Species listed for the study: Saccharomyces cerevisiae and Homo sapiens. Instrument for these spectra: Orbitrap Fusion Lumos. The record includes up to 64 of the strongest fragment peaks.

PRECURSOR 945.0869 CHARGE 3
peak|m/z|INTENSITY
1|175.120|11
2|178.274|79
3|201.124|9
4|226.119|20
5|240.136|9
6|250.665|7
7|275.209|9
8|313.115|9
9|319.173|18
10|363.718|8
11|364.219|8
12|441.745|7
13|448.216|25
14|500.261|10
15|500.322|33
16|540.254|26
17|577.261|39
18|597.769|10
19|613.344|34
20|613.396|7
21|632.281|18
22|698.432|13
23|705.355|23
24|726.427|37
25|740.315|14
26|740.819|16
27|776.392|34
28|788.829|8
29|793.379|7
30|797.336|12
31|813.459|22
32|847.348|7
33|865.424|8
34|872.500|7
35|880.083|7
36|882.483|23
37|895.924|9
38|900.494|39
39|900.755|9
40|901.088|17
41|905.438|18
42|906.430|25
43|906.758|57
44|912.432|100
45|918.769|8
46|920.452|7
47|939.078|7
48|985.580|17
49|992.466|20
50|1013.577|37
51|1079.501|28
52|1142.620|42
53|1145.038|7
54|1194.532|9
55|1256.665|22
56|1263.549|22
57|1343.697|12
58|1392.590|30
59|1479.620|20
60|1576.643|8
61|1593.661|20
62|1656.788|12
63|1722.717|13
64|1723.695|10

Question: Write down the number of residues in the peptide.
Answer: 26 amino acid residues.

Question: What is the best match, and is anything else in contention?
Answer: RASQGLLSSIENSES(ph)DSSEAKEEGSR
Posterior probability: 98%
Other contenders: none

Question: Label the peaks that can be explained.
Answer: y1 = 175.120 | y3 = 319.173 | y4 = 448.216 | y5 = 577.261 | y6 = 705.355 | y7 = 776.392 | y8 = 905.438 | y9 = 992.466 | y10 = 1079.501 | y10^2 = 540.254 | y11 = 1194.532 | y11^2 = 597.769 | b5 = 500.261 | b6 = 613.344 | b7 = 726.427 | b7^2 = 363.718 | b8 = 813.459 | b9 = 900.494 | b10 = 1013.577 | b11 = 1142.620 | b12 = 1256.665 | b13 = 1343.697 | y12-H3PO4 = 1263.549 | y12-H3PO4^2 = 632.281 | y13-H3PO4 = 1392.590 | y14-H3PO4 = 1479.620 | y14-H3PO4^2 = 740.315 | y15-H3PO4 = 1593.661 | y15-H3PO4^2 = 797.336 | y16-H3PO4 = 1722.717 | b9-H2O = 882.483 | b9-H2O^2 = 441.745 | b16-H3PO4 = 1656.788 | a7 = 698.432 | a9 = 872.500 | a10 = 985.580 | precursor-H3PO4^3 = 912.432 | int LS = 201.124 | y14-H3PO4^2 M+1 = 740.819 | y16-H3PO4 M+1 = 1723.695

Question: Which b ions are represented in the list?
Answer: b5, b6, b7, b8, b9, b10, b11, b12 and b13.

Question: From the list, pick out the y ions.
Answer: y1, y3, y4, y5, y6, y7, y8, y9, y10 and y11.